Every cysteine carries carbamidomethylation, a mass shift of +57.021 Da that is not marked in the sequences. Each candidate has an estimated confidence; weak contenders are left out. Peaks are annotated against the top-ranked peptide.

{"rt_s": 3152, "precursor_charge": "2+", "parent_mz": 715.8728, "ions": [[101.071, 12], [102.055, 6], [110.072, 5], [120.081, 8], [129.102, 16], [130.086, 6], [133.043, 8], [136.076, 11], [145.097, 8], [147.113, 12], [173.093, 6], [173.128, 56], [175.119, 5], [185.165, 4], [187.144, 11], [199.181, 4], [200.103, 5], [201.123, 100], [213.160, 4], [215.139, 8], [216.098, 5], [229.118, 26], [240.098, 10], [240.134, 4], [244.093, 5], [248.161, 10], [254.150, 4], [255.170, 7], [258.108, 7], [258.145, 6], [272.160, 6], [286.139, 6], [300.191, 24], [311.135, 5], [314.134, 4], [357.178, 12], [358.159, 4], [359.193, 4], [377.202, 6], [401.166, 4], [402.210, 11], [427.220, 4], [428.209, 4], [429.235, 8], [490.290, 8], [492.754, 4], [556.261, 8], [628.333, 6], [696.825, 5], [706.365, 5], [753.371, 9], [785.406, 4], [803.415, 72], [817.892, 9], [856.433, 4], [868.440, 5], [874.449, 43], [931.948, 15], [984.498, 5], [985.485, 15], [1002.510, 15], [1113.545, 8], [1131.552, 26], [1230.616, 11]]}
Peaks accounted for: y1 +K (147.113), y2 +T (248.161), y3 +E (377.202), y4 +L (490.290), y6 +SE (706.365), y7 +P (803.415), y7 2+ (402.210), y8 +A (874.449), y9 +Q (1002.510), y10 +E (1131.552), y11 +V (1230.616), b2 +SL (201.123), b3 +V (300.191), b4 +E (429.235), b6 +QA (628.333), y1-H2O (129.102), y1-NH3 (130.086), y3-H2O (359.193), y7-H2O (785.406), y8-H2O (856.433), y9-H2O (984.498), y9-NH3 (985.485), y9-H2O 2+ (492.754), y10-H2O (1113.545), a2 (173.128), int LV-CO (185.165), int QA (200.103), int LV (213.160), int VE (229.118), int EQ-H2O (240.098), int EQ (258.108), int PSE (314.134), int VEQ (357.178), int PSEL (427.220), int PSELE (556.261), imm. Q (101.071), imm. E (102.055)
Call: SLVEQAPSELETK (secure)
Modifications: none | Formula: C61H103N15O24 | Theoretical neutral mass: 1429.7300 Da | Precursor error: +0.7 ppm | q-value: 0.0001 | Protein match: Ankyrin repeat protein 1 (GL50803_00103807, A8B619) | Protein's organism: Giardia intestinalis

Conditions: Derived from Giardia lamblia ATCC 50803. Conditions of this sample: material: trophozoite cells; medium: TYI-S-33; strain: WB-C6; genotype: parental, metronidazole sensitive. enzyme=trypsin. Run on Q Exactive Plus, fragmented with HCD.